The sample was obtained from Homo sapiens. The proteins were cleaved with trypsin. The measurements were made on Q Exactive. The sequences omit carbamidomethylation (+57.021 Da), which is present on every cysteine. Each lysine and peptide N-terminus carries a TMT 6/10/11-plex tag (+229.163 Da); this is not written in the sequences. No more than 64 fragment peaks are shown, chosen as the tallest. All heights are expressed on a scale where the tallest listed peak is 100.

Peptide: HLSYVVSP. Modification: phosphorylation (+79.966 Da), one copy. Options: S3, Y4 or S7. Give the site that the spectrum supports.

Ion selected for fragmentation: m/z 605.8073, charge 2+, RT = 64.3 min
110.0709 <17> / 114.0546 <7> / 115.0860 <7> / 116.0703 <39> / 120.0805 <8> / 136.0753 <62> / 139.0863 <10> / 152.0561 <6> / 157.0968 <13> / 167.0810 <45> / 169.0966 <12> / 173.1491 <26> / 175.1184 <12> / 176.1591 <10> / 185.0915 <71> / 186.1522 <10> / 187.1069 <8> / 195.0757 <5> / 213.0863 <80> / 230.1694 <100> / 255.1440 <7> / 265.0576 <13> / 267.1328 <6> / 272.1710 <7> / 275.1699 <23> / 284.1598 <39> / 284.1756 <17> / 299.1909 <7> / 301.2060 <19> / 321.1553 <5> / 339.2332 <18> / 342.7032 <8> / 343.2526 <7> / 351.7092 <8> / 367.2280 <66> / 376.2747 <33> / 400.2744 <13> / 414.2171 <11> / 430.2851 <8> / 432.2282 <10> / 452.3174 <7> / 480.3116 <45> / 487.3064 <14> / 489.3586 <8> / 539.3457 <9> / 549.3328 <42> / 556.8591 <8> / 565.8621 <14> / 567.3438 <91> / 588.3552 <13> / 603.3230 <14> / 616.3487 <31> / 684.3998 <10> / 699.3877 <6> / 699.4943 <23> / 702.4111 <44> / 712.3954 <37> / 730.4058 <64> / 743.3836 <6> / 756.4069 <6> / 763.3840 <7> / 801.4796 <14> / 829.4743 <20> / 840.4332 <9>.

ion(s): b4+ at 730.4058 and b5+ at 829.4743 | fits: S7 | does not fit: Y4. The signal assigned to b3+ at 567.3438, b4+ at 730.4058 and b5+ at 829.4743 is compatible with S7 and not with S3. Answer: S7 (HLSYVVS[Phospho]P).

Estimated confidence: 0.99
Explained peaks:
| m/z | ion |
|---|---|
| 110.0709 | imm(H) |
| 116.0703 | y1+ |
| 136.0753 | imm(Y) |
| 185.0915 | y2-H3PO4+ |
| 230.1694 | intact tag |
| 265.0576 | y2-H2O+ |
| 284.1598 | y3-H3PO4+ |
| 339.2332 | a1+ |
| 367.2280 | b1+ |
| 452.3174 | a2+ |
| 480.3116 | b2+ |
| 539.3457 | a3+ |
| 549.3328 | b3-H2O+ |
| 567.3438 | b3+ |
| 702.4111 | a4+ |
| 712.3954 | b4-H2O+ |
| 730.4058 | b4+ |
| 801.4796 | a5+ |
| 829.4743 | b5+ |